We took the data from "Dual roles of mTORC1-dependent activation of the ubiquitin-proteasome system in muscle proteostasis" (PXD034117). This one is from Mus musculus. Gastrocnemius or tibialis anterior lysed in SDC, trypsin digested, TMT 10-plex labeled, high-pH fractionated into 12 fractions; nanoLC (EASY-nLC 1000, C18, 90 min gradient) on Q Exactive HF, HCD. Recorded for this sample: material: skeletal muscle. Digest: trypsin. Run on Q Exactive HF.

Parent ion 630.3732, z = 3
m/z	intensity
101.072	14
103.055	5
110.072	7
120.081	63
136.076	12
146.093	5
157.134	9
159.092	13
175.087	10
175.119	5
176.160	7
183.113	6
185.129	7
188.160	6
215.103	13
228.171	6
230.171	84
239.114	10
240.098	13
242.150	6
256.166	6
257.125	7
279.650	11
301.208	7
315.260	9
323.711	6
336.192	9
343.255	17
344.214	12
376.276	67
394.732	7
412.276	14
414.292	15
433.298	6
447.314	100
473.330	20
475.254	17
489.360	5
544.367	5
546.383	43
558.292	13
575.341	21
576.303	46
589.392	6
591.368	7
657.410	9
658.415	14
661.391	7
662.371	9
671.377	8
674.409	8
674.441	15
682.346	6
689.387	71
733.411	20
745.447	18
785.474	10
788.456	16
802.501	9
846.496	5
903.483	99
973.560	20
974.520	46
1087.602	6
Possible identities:
* [+229.1629]-NMTLVDAIQQVAK[+229.1629] | 0.99
Modifications: a TMT 6/10/11-plex tag on the N-terminus and a TMT 6/10/11-plex tag on K13
Theoretical neutral mass: 1888.0858 Da
Error: +6.3 ppm
Explained intensity: 63%
Cleavages seen: 12 of 12
Protein: Dual specificity phosphatase 29 (Dusp29, Q8BK84)
Precursor neutral mass: 1888.098 Da
Identified fragments: y2 (447.314) | b6 (903.483) | whole tag (230.171) | b4 (689.387) | y1 (376.276) | b7 (974.520) | b3 (576.303) | y3 (546.383) | b2 (475.254) | b5 (788.456) | y4 (674.441) | Imm-Q (101.072) | b3-H2O (558.292) | internal-VD (215.103) | b1 (344.214) | y5-NH3 (785.474) | internal-AI-CO (157.134) | y10^2 (657.410) | y5 (802.501) | b4-H2O (671.377) | internal-QQ (257.125) | a4 (661.391) | internal-AI (185.129) | internal-IQ (242.150) | b8 (1087.602)